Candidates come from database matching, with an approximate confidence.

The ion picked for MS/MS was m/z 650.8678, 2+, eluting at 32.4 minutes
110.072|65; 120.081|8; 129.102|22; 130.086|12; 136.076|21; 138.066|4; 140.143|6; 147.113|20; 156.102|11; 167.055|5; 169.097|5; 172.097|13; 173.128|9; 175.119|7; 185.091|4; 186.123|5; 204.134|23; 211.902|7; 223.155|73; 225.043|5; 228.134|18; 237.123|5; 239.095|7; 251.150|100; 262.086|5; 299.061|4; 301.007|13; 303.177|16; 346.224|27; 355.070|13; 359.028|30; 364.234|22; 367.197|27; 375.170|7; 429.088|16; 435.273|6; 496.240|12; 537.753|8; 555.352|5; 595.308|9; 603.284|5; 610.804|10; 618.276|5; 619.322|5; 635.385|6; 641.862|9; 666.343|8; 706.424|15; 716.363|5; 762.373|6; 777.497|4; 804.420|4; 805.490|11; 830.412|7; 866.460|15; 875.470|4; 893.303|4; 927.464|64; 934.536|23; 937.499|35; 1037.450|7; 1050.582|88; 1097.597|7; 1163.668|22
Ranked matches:
* HLIAK[Lactyl]AVEYGK (90%)
Mass error: +1.8 ppm; Share of listed intensity explained: 66%
Annotated peaks:
110.072|65 [immonium H]; 120.081|8 [unknown]; 129.102|22 [y1-H2O]; 130.086|12 [y1-NH3]; 136.076|21 [immonium Y]; 138.066|4 [unknown]; 140.143|6 [unknown]; 147.113|20 [y1]; 156.102|11 [unknown]; 167.055|5 [unknown]; 169.097|5 [unknown]; 172.097|13 [unknown]; 173.128|9 [unknown]; 175.119|7 [unknown]; 185.091|4 [unknown]; 186.123|5 [y2-H2O]; 204.134|23 [y2]; 211.902|7 [unknown]; 223.155|73 [a2]; 225.043|5 [unknown]; 228.134|18 [unknown]; 237.123|5 [unknown]; 239.095|7 [unknown]; 251.150|100 [b2]; 262.086|5 [unknown]; 299.061|4 [unknown]; 301.007|13 [unknown]; 303.177|16 [unknown]; 346.224|27 [b3-H2O]; 355.070|13 [unknown]; 359.028|30 [unknown]; 364.234|22 [b3]; 367.197|27 [y3]; 375.170|7 [unknown]; 429.088|16 [unknown]; 435.273|6 [b4]; 496.240|12 [y4]; 537.753|8 [unknown]; 555.352|5 [unknown]; 595.308|9 [y5]; 603.284|5 [unknown]; 610.804|10 [unknown]; 618.276|5 [unknown]; 619.322|5 [unknown]; 635.385|6 [b5]; 641.862|9 [precursor-H2O^2]; 666.343|8 [y6]; 706.424|15 [b6]; 716.363|5 [unknown]; 762.373|6 [unknown]; 777.497|4 [a7]; 804.420|4 [unknown]; 805.490|11 [b7]; 830.412|7 [unknown]; 866.460|15 [y7]; 875.470|4 [unknown]; 893.303|4 [unknown]; 927.464|64 [unknown]; 934.536|23 [b8]; 937.499|35 [y8]; 1037.450|7 [unknown]; 1050.582|88 [y9]; 1097.597|7 [b9]; 1163.668|22 [y10]

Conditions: Derived from Frankliniella sp. BIOUG14947-G11. Whole thrips ground in liquid nitrogen, urea lysis, TCA precipitation, trypsin digestion, anti-L-lactyllysine antibody immunoaffinity enrichment; nanoLC reversed-phase C18, 60 min gradient, Orbitrap data-dependent MS/MS (HCD). Recorded for this sample: material: whole insect; extract: anti-lactyllysine immunoaffinity enrichment. Enzymatic digestion was performed using trypsin. The fragmentation method was HCD, and the measurements were made on Q Exactive HF.